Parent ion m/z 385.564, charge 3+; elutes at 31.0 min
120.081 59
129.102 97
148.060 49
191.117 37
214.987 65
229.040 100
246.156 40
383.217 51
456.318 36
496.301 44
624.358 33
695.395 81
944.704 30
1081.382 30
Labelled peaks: immonium F = 120.081, y2 = 246.156, y3 = 383.217, y4 = 496.301, y5 = 624.358, y6 = 695.395
Peptide matches:
* KAFLAQIHAR, probability 0.99
PTMs: none
Molecular formula: C53H87N17O12
Explained intensity: 41%
Backbone bonds with an ion: 5 of 9
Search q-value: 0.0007
Source protein: Dystrobrevin alpha (DTNA, Q9Y4J8)
Location: 667-676
Protein's organism: Homo sapiens
Observed mass: 1153.670 Da

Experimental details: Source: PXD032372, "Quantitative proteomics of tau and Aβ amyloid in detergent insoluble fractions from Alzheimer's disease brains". The sample derives from Homo sapiens. Recorded for this sample: material: frontal cortex; clinical group: Alzheimer's disease. Peptides were produced with Lys-N as the protease. Spectra were acquired by HCD fragmentation; the instrument was Orbitrap Eclipse.